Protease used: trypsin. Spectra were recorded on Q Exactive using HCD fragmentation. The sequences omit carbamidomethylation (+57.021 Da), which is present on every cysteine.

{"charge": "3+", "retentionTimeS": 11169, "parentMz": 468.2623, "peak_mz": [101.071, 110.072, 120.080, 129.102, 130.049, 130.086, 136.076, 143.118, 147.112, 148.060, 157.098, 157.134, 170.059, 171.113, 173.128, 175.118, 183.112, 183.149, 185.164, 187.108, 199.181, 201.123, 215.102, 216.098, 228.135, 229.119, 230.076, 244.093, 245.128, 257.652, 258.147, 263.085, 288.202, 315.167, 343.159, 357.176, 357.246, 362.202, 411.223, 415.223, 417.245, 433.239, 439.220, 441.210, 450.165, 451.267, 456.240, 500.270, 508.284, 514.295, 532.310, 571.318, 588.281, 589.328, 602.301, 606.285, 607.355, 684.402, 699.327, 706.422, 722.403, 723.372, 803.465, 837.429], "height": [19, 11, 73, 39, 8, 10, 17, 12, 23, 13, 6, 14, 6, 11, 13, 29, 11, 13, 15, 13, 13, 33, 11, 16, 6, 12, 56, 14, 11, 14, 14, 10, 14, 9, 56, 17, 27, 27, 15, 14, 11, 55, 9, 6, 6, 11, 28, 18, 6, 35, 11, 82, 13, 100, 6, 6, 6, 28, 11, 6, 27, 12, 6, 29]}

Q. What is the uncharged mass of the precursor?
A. The expression (m/z − 1.00728) × 3 evaluates to 1401.765 Da.

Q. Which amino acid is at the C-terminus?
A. Arginine, R.

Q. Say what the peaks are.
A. 175.118 y1 +R, 417.245 y3 +LE, 514.295 y4 +P, 257.652 y4^2+, 571.318 y5 +G, 684.402 y6 +I, 216.098 b2 +SQ, 606.285 b6, 441.210 b5-H2O, 588.281 b6-H2O, 101.071 Imm-Q, 120.080 Imm-F

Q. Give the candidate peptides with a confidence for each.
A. SQSGVFLIGPLER (near certain, 99%)
Further peaks fit a co-eluting peptide: DNLLQDIGVASQK/3 at m/z 467.58, with 147.112 y1, 230.076 b2, 343.159 b3, 362.202 y3, 433.239 y4, 532.310 y5, 589.328 y6, 699.327 b6